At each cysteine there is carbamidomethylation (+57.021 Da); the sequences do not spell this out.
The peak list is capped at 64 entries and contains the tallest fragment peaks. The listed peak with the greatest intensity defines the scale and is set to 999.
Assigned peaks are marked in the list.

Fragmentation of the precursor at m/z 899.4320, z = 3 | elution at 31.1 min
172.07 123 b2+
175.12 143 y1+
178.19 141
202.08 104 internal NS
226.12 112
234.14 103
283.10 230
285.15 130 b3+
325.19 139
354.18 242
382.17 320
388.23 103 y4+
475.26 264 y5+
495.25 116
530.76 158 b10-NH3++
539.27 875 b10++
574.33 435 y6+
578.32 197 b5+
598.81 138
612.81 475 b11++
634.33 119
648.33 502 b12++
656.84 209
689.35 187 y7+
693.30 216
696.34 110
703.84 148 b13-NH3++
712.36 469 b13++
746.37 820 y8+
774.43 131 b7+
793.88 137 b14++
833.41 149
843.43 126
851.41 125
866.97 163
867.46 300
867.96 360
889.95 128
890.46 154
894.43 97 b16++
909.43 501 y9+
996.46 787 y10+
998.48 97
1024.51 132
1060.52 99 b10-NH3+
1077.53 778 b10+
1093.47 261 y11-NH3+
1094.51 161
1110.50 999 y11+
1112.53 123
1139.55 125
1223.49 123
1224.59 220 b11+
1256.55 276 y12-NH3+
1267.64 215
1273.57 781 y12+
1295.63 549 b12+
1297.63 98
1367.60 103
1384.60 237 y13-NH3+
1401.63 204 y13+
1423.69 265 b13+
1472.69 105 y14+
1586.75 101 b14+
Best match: NGLHRPVSTDFAQYNSYGDVSGGVR 0.99
Modifications: none; Formula: C116H174N36O39; Mass error: +0.1 ppm; Intensity explained: 71%; Bond coverage: 17 of 24; Measured neutral mass: 2695.274 Da

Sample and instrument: This sample is of Homo sapiens origin. Flag immunoprecipitation-mass spectrometry was used to find proteins that interact with CDK4, seeking deubiquitinases that control CDK4 stability. HEK-293T cells were transfected with Flag-tagged CDK4 or an empty Flag vector and the anti-Flag pull-downs were compared. Experimental condition: strain: HEK-293T; material: cells; genotype: Flag empty vector; treatment: anti-Flag immunoprecipitation; time: 48 h after transfection; extract: Flag M2-agarose pull-down, SDS-PAGE. The sample was digested using trypsin. Recorded with HCD fragmentation (instrument: Orbitrap Fusion Lumos).